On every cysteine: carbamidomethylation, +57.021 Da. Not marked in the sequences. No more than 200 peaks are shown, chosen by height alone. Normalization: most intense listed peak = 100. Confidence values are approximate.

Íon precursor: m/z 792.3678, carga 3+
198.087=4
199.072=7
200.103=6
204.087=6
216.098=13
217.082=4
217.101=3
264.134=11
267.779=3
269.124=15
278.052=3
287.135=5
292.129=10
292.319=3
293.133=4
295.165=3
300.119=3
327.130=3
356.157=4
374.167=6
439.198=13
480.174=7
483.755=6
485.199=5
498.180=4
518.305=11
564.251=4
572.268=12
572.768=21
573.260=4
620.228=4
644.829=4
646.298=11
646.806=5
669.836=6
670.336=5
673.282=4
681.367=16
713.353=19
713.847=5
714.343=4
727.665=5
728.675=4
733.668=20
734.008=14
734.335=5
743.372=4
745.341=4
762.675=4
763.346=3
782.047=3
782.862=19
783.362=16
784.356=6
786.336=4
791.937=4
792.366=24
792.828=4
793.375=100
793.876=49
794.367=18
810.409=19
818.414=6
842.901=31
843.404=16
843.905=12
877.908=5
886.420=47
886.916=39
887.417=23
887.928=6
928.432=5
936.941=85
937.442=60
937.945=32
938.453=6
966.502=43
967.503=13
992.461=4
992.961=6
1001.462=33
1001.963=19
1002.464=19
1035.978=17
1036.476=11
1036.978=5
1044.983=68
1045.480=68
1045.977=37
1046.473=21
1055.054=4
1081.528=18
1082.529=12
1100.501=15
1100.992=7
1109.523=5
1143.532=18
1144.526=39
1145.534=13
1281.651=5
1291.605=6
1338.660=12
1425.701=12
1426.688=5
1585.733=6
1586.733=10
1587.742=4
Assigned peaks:
198.087 → int SQ-H2O
199.072 → int SE-H2O
216.098 → int SQ
217.082 → int SE
217.101 → int SQ 13C
269.124 → b_3-H2O
287.135 → b_3
356.157 → b_4-H2O
374.167 → b_4
483.755 → y_8 2+
485.199 → b_5-H2O
518.305 → y_4
669.836 → y_12 2+
670.336 → y_12 2+ 13C
673.282 → b_7-H2O
681.367 → y_5
713.353 → y_13 2+
792.366 → p 3+
810.409 → y_6
842.901 → y_15 2+
843.404 → y_15 2+ 13C
843.905 → y_15 2+ 13C2
877.908 → y_16-NH3 2+
886.420 → y_16 2+
886.916 → y_16 2+ 13C
887.417 → y_16 2+ 13C2
928.432 → y_17-NH3 2+
936.941 → y_17 2+
937.442 → y_17 2+ 13C
937.945 → y_17 2+ 13C2
938.453 → y_17 2+ 13C3
966.502 → y_8
967.503 → y_8 13C
992.461 → y_18-H2O 2+
992.961 → y_18-NH3 2+
1001.462 → y_18 2+
1001.963 → y_18 2+ 13C
1002.464 → y_18 2+ 13C2
1035.978 → y_19-H2O 2+
1036.476 → y_19-H2O 2+ 13C
1036.978 → y_19-H2O 2+ 13C2
1044.983 → y_19 2+
1045.480 → y_19 2+ 13C
1045.977 → y_19 2+ 13C2
1046.473 → y_19 2+ 13C3
1081.528 → y_9
1082.529 → y_9 13C
1100.501 → y_20-NH3 2+
1143.532 → y_21-H2O 2+
1281.651 → y_11
1338.660 → y_12
1425.701 → y_13
1585.733 → y_14
1586.733 → y_14 13C
1587.742 → y_14 13C2
Possible identities:
1. ASQSETSVCSGSLDGVEYSQRK, probability 0.99
PTMs: only the fixed ones
Chemical formula: C95H155N29O40S
Calculated mass: 2374.0707 Da
Mass error: +4.6 ppm
Intensity explained: 66%
Backbone bonds with an ion: 14 of 21
From protein: TATA box-binding protein-associated factor RNA polymerase I subunit B (TAF1B, Q53T94)
Protein positions: 181-202
Protein's organism: Homo sapiens
Precursor neutral mass: 2374.082 Da
Order not shown by the fragments: A1-Q3, S12-L13, G15-V16, S19-K22

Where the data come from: Sample species: Homo sapiens. Sample conditions: strain: HEK293T; material: cells. Proteolysis was carried out with trypsin. Frag. method: HCD.